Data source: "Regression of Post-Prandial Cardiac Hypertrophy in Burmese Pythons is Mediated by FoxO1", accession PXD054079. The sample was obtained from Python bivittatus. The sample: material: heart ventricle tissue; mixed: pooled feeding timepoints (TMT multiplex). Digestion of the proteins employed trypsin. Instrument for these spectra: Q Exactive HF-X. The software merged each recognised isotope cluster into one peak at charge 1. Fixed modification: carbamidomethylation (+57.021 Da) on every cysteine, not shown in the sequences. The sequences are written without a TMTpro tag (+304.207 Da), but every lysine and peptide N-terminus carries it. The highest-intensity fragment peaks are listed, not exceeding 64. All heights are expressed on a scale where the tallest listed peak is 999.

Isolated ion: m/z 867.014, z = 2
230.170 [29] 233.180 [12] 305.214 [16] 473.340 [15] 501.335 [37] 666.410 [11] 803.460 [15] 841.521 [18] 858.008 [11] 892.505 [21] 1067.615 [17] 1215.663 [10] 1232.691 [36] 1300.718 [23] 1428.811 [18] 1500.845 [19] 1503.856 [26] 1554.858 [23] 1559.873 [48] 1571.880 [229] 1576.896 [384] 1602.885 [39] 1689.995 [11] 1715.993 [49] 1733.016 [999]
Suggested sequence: PVPSRPETGGK
Estimated probability: 75%
Could also be: another sequence or form, probability 25%
Assignments: 666.410 y4 | 892.505 y6 +PE | 1232.691 y9 +PSR | 501.335 b2 +PV | 841.521 b5 +PSR | 1067.615 b7 +PE | 1215.663 y9-NH3 | 473.340 a2 | 858.008 parent-H2O^2 | 1733.016 parent | 305.214 tag ion